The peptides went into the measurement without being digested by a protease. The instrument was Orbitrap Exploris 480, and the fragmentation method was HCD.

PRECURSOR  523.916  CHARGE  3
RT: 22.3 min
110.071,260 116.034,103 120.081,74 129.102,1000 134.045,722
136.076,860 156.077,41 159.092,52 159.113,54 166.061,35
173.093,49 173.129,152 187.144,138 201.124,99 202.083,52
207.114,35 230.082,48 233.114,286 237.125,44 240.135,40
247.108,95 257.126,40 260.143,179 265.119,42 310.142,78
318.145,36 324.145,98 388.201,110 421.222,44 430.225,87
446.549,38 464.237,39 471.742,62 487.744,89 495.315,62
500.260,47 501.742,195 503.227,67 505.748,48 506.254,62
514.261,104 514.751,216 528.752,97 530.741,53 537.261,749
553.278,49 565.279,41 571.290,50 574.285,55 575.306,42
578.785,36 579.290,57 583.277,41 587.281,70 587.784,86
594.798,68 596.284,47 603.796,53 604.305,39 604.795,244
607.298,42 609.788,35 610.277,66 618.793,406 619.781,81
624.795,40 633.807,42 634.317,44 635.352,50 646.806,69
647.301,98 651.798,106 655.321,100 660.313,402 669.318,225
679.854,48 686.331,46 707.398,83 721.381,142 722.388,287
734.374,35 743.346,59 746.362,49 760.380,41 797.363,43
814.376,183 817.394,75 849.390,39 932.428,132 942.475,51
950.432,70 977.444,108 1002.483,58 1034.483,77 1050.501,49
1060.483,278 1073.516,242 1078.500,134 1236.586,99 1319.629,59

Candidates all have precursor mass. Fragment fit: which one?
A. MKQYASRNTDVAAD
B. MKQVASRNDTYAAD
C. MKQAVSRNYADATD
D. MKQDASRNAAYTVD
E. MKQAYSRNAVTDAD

(D)

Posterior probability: 99%
Explained peaks: {"Imm-Y": 136.076, "b10²⁺": 537.261, "y1": 134.045, "b11²⁺": 618.793, "b12-H2O²⁺": 660.313, "y2": 233.114, "b10": 1073.516, "b12²⁺": 669.318, "b9²⁺": 501.742, "b2": 260.143, "int. TV-CO": 173.129, "b3": 388.201, "y1-H2O": 116.034, "b11": 1236.586, "int. TV": 201.124, "b10-NH3²⁺": 528.752, "int. YT-H2O": 247.108, "b7": 817.394, "y12-H2O²⁺": 646.806, "b4": 503.227, "b11-NH3²⁺": 610.277, "b12-H2O": 1319.629, "b9": 1002.483, "int. YT-CO": 237.125, "int. YT": 265.119, "int. NAA": 257.126, "b11-H2O²⁺": 609.788}